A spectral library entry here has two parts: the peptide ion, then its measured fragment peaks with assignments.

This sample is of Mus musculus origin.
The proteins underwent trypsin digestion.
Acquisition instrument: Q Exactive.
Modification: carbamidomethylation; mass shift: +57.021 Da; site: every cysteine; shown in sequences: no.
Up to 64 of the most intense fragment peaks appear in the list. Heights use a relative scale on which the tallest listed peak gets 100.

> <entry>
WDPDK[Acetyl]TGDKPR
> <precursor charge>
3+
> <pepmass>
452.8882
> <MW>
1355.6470
m/e,Int. %,Ion
102.977,5,
110.071,3,
117.164,4,
120.081,3,
126.091,26,imm(K(ac)-17)
129.102,18,
130.065,36,
130.086,4,
132.081,17,
132.211,3,
134.498,4,
147.113,12,
159.091,55,imm(W)
166.061,18,
170.060,46,
173.128,4,
175.119,6,y1
183.076,4,
185.091,4,
193.528,3,
202.086,8,
209.139,6,
213.086,4,
214.579,4,
214.591,15,
216.133,4,
220.108,7,
232.547,3,
234.144,7,
237.134,48,
243.764,3,
244.165,19,
256.108,4,
257.092,6,
272.171,9,y2
285.086,33,
286.138,4,
292.165,3,
316.878,4,
334.661,4,
336.202,21,
341.217,100,
342.616,4,
383.191,7,internal-PDK[Acetyl]
400.266,35,y3
427.187,5,
434.225,8,
444.727,4,
447.213,5,precursor-17^3
449.124,4,
465.244,9,
479.749,8,y8^2
519.274,5,y9-18^2
533.290,20,
564.312,9,
572.314,17,y5
632.359,16,
673.359,22,y6
719.390,26,
824.276,5,
843.466,24,y7
958.493,27,y8
1002.328,7,
1055.546,100,y9
END
Estimated confidence: 0.99

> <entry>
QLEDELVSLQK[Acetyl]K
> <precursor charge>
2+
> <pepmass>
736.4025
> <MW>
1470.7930
m/e,Int. %,Ion
101.071,7,a1
102.055,8,imm(E)
110.071,3,
126.091,14,imm(K(ac)-17)
129.066,3,
129.102,9,y1-18
130.086,6,y1-17
147.113,9,y1
196.144,12,
197.128,28,
214.155,34,a2
224.139,11,b2-18
225.123,13,b2-17
227.066,4,internal-ED-18
240.134,3,
242.149,14,b2
243.133,4,internal-LE
245.076,32,internal-ED
269.106,4,
299.171,4,internal-QK[Acetyl]
317.218,37,y2
329.181,4,internal-SLQ
329.218,4,
353.181,6,b3-18
354.166,7,b3-17
356.108,7,internal-EDE-18
358.160,6,internal-LED
371.192,7,b3
374.118,8,internal-EDE
423.187,6,
427.266,11,y3-18
428.250,14,y3-17
445.276,18,y3
451.181,5,
468.208,12,b4-18
469.192,22,b4-17
487.202,4,internal-LEDE
499.287,5,internal-SLQK[Acetyl]
558.359,15,y4
570.240,4,
580.228,4,
597.250,7,b5-18
598.234,22,b5-17
615.259,4,b5
632.335,5,
645.392,100,y5
710.333,9,b6-18
711.324,7,b6-17
744.461,59,y6
802.441,10,
809.400,7,b7-18
857.544,32,y7
896.435,5,b8-18
901.508,5,
986.586,20,y8
1002.556,16,
1101.615,29,y9
1115.634,11,
1137.578,3,b10-18
1154.606,5,
1212.650,3,y10-18
1230.658,34,y10
1435.765,4,
1453.785,52,
END
Estimated confidence: 0.99

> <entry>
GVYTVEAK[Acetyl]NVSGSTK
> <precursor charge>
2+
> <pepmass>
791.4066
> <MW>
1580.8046
m/e,Int. %,Ion
102.984,4,
108.035,3,
117.172,7,
126.091,13,imm(K(ac)-17)
129.102,13,a2
134.508,6,
135.183,4,
136.075,46,imm(Y)
183.084,4,
201.123,7,internal-TV
214.578,19,
215.419,4,
217.133,7,
237.123,5,internal-YT-28
245.128,6,
247.107,9,internal-YT-18
263.638,5,
265.118,8,internal-YT
305.645,13,
320.160,6,b3
339.201,4,
372.225,4,
377.180,23,
392.213,5,y4
397.170,8,
403.197,22,b4-18
421.207,10,b4
473.118,5,
479.245,24,y5
502.265,6,b5-18
557.346,5,
655.401,6,
692.357,27,y7
704.361,6,y13-18^2
862.458,12,y8
933.497,32,y9
1062.540,100,y10
1161.608,26,y11
1262.657,10,y12
END
Estimated confidence: 0.99

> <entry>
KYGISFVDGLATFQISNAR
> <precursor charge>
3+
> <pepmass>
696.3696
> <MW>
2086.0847
m/e,Int. %,Ion
101.071,8,imm(Q)
102.055,8,
110.071,15,
120.081,63,imm(F)
126.091,8,
129.102,89,
130.086,4,
136.075,27,imm(Y)
143.118,14,internal-GI-28
147.112,9,
155.081,5,internal-AT-18
171.112,9,internal-GI
173.091,9,internal-AT
173.128,100,internal-IS-28
175.118,10,y1
183.076,9,
183.149,4,
187.143,11,
197.128,8,
200.103,4,
201.123,25,internal-IS
215.138,10,
219.149,5,
221.128,13,internal-TF-28
240.134,4,
249.123,4,internal-TF
253.165,15,
276.133,12,internal-FQ
305.616,4,
341.218,4,
360.198,4,y3
447.230,48,y4
462.271,4,b4
495.291,15,
560.313,62,y5
646.375,3,
670.359,4,y6-18
671.345,18,y6-17
688.373,82,y6
747.139,3,
758.144,4,
759.456,5,
786.158,4,
790.408,4,
802.466,6,
835.441,42,y7
872.544,14,
897.008,5,
910.465,4,b8
936.486,50,y8
943.536,15,
944.164,3,
967.489,41,b9
980.840,3,
989.510,6,y9-18
1007.522,27,y9
1028.174,3,
1070.976,4,
1080.569,20,b10
1151.606,10,b11
1234.637,13,b12-18
1252.638,5,
1253.675,3,
2026.885,12,
END
Estimated confidence: 0.99

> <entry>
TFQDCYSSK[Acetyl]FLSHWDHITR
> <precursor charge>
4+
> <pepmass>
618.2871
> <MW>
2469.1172
m/e,Int. %,Ion
101.071,22,imm(Q)
102.981,5,
110.071,18,imm(H)
117.167,5,
120.081,54,imm(F)
127.086,15,
129.102,20,
133.043,7,imm(C(cam))
133.061,5,
134.506,5,
136.075,49,imm(Y)
147.112,6,
155.994,7,
165.102,4,
173.128,5,internal-LS-28
175.119,20,y1
183.078,4,
185.165,5,
187.143,11,internal-IT-28
199.180,5,
201.123,5,internal-LS
215.138,4,internal-IT
221.128,100,a2
225.097,12,internal-SH
226.118,6,
244.092,12,internal-QD
249.123,14,b2
251.174,29,
258.143,4,internal-SK[Acetyl]
276.064,5,internal-DC
276.134,5,internal-FQ
276.166,14,y2
387.096,16,
389.248,4,y3
459.148,4,
520.932,4,
526.255,19,y8^2
526.308,25,y4
546.286,6,
564.350,5,
582.798,13,y9^2
634.840,4,
641.334,8,y5
683.360,4,
720.372,5,
735.671,5,
776.889,5,
785.401,8,
827.413,47,y6
828.918,7,
845.915,5,
909.941,5,y14^2
910.453,7,
952.480,5,
964.469,30,y7
994.555,5,
1051.505,32,y8
1164.577,5,y9
1311.666,55,y10
1481.759,17,y11
1568.791,36,y12
1647.339,6,
1655.825,34,y13
2337.926,6,
END
Estimated confidence: 0.99